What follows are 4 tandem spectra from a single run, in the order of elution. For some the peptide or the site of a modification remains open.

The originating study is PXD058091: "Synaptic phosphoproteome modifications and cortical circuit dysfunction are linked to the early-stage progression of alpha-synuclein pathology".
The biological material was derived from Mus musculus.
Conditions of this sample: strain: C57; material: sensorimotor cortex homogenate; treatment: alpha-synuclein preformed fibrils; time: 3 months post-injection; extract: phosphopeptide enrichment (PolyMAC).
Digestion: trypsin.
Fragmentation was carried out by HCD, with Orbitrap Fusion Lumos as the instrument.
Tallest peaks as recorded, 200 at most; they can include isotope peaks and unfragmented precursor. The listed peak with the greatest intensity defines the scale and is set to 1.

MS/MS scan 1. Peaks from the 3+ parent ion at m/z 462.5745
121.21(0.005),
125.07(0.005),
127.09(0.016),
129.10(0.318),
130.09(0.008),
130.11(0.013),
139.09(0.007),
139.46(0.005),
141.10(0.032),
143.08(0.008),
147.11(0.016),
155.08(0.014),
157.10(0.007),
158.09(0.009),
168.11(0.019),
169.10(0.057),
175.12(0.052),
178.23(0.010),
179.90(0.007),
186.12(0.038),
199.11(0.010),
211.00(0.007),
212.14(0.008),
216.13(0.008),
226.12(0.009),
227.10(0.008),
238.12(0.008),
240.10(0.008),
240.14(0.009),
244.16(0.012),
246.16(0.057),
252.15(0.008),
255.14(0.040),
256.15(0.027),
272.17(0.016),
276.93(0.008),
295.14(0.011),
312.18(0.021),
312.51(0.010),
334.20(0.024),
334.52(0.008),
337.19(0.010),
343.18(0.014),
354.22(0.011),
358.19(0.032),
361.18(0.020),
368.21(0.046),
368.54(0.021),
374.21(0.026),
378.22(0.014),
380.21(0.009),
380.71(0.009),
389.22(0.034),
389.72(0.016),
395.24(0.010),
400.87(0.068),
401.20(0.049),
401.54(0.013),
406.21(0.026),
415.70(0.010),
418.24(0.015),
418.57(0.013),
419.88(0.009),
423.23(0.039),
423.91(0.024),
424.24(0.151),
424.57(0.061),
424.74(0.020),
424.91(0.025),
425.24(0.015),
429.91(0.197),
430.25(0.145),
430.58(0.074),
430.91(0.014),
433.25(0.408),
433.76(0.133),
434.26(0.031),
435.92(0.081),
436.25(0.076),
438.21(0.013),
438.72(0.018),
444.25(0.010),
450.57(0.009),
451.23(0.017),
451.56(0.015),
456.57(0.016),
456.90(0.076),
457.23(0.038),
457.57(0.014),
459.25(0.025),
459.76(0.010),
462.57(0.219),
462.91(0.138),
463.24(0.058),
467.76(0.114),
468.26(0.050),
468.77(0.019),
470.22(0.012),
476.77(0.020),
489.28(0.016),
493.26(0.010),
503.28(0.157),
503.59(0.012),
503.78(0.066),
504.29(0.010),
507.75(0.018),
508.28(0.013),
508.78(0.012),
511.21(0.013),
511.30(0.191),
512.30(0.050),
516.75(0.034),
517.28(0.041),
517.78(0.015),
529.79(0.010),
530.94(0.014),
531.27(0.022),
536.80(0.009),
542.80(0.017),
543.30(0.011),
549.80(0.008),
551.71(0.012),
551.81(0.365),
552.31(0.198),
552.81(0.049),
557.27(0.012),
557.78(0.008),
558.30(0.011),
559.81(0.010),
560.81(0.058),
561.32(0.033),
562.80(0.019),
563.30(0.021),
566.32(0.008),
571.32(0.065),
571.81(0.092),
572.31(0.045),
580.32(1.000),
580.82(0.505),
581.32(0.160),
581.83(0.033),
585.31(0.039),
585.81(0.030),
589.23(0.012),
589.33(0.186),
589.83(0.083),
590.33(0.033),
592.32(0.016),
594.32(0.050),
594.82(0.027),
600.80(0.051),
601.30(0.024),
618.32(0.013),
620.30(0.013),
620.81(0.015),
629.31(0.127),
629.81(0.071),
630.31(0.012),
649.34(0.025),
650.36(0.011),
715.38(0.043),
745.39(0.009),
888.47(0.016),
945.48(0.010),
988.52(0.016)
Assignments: int. GP-CO 127.09, int. AA 143.08, int. GP 155.08, y1-NH3 158.09, b2-H2O 168.11, b2-NH3 169.10, y1 175.12, b2 186.12, int. PT 199.11, int. GPA 226.12, int. PAA 240.14, y2-NH3 255.14, y5++ 256.15, y2 272.17, y6++ 334.20, b4-NH3 337.19, b4 354.22, b8-H3PO4++ 389.22, b8-H3PO4++ iso1 389.72, y11+++ 400.87, y11+++ iso1 401.20, y11+++ iso2 401.54, y12+++ 419.88, b5-H3PO4 423.23, precursor-H3PO4+++ 429.91, precursor-H3PO4+++ iso1 430.25, precursor-H3PO4+++ iso2 430.58, precursor-H3PO4+++ iso3 430.91, y8++ 433.25, y8++ iso1 433.76, y8++ iso2 434.26, b8++ 438.21, precursor-H2O+++ 456.57, precursor-NH3+++ 456.90, precursor-NH3+++ iso1 457.23, precursor-NH3+++ iso2 457.57, precursor+++ 462.57, precursor+++ iso1 462.91, precursor+++ iso2 463.24, y9-H3PO4++ 467.76, y9-H3PO4++ iso1 468.26, y9-H3PO4++ iso2 468.77, y10-H3PO4++ 503.28, y10-H3PO4++ iso1 503.78, y10-H3PO4++ iso2 504.29, y9-H2O++ 507.75, y5 511.30, y5 iso1 512.30, y9++ 516.75, y11-H3PO4++ 551.81, y11-H3PO4++ iso1 552.31, y11-H3PO4++ iso2 552.81, y12-H3PO4++ 580.32, y12-H3PO4++ iso1 580.82, y12-H3PO4++ iso2 581.32, y12-H3PO4++ iso3 581.83, y11++ 600.80, y11++ iso1 601.30, y12-H2O++ 620.30, y12-H2O++ iso1 620.81, y12++ 629.31, y12++ iso1 629.81, y12++ iso2 630.31, y6-NH3 650.36
Top hit: KGPAS(ph)PTRPAAPR - confident, 99%
Mods: phosphorylation on S5
Elemental formula: C56H97N20O19P
Calculated monoisotopic mass: 1384.6976 Da

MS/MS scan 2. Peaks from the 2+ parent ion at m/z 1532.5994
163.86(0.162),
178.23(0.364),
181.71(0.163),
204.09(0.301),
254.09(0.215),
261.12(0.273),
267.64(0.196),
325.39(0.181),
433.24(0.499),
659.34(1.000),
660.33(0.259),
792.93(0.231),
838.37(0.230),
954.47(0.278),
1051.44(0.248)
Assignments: int. PY 261.12, y4 433.24, y6 659.34, b7 838.37, y10 1051.44
Top hit: LGEDPYYT(ph)EN(deam)GGGQGYSSGPGAS(ph)PETQGK - unlikely, 15%; else LGEDPYYTENGGGQGYS(ph)SGPGAS(ph)PETQGK isolated at M+1 - unlikely, 10%; else LGEDPYYTENGGGQGYSS(ph)GPGAS(ph)PETQGK isolated at M+1 - unlikely, 5%; else LGEDPYYTENGGGQGY(ph)SSGPGAS(ph)PETQGK isolated at M+1 - unlikely, 5%

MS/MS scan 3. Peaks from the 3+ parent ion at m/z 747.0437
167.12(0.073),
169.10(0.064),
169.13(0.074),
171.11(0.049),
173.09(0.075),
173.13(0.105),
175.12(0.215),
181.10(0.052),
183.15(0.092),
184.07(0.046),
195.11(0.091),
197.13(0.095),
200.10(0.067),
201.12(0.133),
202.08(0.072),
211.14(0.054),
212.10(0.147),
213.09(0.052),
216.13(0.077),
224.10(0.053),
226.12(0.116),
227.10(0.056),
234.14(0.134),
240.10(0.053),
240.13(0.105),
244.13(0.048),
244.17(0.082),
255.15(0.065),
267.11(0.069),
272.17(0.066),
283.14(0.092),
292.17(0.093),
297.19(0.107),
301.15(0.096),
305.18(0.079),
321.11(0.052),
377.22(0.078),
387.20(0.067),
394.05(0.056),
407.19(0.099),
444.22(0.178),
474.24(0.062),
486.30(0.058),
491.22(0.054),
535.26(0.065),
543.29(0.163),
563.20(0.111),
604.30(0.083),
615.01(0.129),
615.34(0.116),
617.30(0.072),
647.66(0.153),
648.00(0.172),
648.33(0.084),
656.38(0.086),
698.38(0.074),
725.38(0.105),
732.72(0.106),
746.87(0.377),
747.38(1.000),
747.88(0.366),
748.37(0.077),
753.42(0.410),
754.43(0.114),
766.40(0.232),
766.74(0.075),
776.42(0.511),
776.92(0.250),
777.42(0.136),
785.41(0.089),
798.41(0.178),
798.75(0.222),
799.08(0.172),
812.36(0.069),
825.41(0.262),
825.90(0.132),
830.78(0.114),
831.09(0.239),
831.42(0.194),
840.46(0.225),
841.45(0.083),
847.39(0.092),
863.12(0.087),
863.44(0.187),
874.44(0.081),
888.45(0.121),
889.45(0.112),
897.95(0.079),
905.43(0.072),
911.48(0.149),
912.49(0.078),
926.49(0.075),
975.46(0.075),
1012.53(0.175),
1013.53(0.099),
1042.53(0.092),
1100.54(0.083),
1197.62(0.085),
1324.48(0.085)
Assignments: b2 171.11, y1 175.12, int. VGS-H2O 226.12, b3-H3PO4 240.13, int. VGS 244.13, y7++ 377.22, y3 387.20, y4 444.22, b10-NH3++ 491.22, y5 543.29, y6 656.38, y7 753.42, y8 840.46, y17-NH3++ 841.45, b18++ 897.95, y9 911.48, y9 iso1 912.49, y10 1012.53, y10 iso1 1013.53
Top hit: LGS(ph)TTVGSKSEVTASPLVGPDR isolated at M+1 - unlikely, 30%; else LGSTT(ph)VGSKSEVTASPLVGPDR isolated at M+1 - unlikely, 20%; else LGSTTVGSKS(ph)EVTASPLVGPDR isolated at M+1 - unlikely, 20%; else LGST(ph)TVGSKSEVTASPLVGPDR isolated at M+1 - unlikely, 15%
These differ only in where the modification sits.

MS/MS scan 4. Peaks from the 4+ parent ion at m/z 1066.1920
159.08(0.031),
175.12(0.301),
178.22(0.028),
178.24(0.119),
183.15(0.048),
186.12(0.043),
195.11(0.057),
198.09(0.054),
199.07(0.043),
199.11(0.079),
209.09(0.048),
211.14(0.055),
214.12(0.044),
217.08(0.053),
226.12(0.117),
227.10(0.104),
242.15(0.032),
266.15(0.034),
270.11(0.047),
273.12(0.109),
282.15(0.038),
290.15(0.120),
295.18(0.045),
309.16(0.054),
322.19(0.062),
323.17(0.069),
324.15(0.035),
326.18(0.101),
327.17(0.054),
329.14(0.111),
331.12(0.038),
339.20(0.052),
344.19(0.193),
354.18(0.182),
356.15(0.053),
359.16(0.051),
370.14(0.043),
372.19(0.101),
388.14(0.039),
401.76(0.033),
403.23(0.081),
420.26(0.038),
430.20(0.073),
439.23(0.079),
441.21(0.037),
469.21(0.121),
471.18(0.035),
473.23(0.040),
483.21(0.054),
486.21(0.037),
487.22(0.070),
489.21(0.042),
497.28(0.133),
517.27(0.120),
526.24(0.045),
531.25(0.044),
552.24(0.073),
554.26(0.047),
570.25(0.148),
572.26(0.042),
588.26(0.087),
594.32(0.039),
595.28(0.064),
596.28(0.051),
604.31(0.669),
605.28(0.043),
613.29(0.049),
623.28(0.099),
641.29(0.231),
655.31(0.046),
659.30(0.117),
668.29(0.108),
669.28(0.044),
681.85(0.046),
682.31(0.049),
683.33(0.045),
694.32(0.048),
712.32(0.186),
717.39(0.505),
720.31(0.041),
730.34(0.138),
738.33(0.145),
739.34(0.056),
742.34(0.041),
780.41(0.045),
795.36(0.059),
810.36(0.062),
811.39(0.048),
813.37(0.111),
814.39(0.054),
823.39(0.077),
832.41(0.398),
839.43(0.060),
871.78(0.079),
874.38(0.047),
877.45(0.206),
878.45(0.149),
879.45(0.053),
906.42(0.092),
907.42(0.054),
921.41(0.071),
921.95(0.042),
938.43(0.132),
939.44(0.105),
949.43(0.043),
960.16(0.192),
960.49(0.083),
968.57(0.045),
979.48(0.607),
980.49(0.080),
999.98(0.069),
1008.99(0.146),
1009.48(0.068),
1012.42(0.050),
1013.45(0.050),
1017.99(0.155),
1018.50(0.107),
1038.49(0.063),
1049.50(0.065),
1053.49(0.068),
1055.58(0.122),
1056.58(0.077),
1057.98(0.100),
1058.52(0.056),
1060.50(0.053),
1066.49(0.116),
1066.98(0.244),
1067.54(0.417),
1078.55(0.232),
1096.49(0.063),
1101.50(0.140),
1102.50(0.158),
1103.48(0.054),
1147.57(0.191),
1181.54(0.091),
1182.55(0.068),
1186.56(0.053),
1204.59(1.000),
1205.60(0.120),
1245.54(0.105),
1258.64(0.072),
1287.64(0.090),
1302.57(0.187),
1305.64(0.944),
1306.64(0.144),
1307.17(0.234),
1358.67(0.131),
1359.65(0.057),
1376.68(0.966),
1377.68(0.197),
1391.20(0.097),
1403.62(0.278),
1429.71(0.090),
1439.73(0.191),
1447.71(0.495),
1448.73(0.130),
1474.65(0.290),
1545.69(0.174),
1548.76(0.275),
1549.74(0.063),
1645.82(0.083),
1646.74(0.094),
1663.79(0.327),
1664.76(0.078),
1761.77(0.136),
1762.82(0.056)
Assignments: y1 175.12, y3++ 226.12, y2 322.19, y5 595.28, y6 682.31, y7 810.36, y8-NH3 921.41, y8 938.43, y8 iso1 939.44, y9 1101.50, y9 iso1 1102.50
Top hit: DMTKWNS(ph)NDLMDKMESPEPEESQDEIYQQSGSEFR isolated at M+1 - unlikely, 30%; else DMT(ph)KWNSNDLMDKMESPEPEESQDEIYQQSGSEFR isolated at M+1 - unlikely, 15%; else DMTKWNSNDLMDKMES(ph)PEPEESQDEIYQQSGSEFR isolated at M+1 - unlikely, 10%
These differ only in where the modification sits.